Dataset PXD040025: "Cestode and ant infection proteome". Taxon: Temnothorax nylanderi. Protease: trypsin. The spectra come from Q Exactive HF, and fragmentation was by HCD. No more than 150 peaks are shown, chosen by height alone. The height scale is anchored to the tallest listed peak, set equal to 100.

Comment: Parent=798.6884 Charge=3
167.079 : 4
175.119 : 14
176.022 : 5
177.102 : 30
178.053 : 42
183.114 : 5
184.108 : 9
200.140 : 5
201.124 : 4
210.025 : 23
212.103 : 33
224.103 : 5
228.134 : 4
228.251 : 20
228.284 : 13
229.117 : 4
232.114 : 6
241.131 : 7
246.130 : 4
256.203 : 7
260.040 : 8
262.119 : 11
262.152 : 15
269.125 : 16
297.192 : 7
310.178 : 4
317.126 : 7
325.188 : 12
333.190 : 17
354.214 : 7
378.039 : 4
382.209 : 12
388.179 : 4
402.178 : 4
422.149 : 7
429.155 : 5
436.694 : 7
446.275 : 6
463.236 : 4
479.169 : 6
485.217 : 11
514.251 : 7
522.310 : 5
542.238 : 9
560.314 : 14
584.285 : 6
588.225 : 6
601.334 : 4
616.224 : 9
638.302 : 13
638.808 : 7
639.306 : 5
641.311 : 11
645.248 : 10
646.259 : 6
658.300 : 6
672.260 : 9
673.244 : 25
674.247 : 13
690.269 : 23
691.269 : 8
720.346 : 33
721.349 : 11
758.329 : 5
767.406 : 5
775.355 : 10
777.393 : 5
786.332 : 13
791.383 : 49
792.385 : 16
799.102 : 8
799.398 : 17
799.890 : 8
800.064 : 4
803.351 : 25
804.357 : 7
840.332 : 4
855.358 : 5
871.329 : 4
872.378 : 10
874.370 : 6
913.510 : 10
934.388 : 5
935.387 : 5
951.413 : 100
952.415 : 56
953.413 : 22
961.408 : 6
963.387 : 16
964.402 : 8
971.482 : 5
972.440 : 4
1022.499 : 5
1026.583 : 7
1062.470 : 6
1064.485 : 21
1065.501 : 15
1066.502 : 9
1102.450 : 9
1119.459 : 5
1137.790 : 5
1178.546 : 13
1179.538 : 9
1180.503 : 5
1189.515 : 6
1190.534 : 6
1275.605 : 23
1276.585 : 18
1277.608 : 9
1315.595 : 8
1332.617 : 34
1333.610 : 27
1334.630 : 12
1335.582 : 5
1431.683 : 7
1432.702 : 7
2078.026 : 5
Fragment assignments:
175.119  y1
177.102  a1
184.108  internal PN-CO
200.140  internal NI-CO
212.103  internal PN
228.134  internal NI
262.119  b2
262.152  y2
269.125  internal GPN
317.126  internal C[Carbamidomethyl]VG
325.188  internal PNI
333.190  y3
382.209  internal GPNI
422.149  b3
446.275  y4
479.169  b4
485.217  internal PNIC[Carbamidomethyl]
560.314  y5
584.285  internal PGGIC[Carbamidomethyl]V
638.302  y11++
638.808  y11++ 13C
639.306  y11++ 13C2
658.300  y12-NH3++
672.260  b7-H2O
690.269  b7
691.269  b7 13C
720.346  y6
721.349  y6 13C
775.355  a8
791.383  y7
792.385  y7 13C
803.351  b8
804.357  b8 13C
934.388  y8-NH3
935.387  a9
951.413  y8
952.415  y8 13C
953.413  y8 13C2
963.387  b9
1064.485  y9
1119.459  b11
1178.546  y10
1275.605  y11
1315.595  y12-NH3
1332.617  y12
1333.610  y12 13C
1431.683  y13
Interpretation: [Carbamidomethyl]-FGC[Carbamidomethyl]GPGGIC[Carbamidomethyl]VGPNIC[Carbamidomethyl]AC[Carbamidomethyl]NLASR - 55%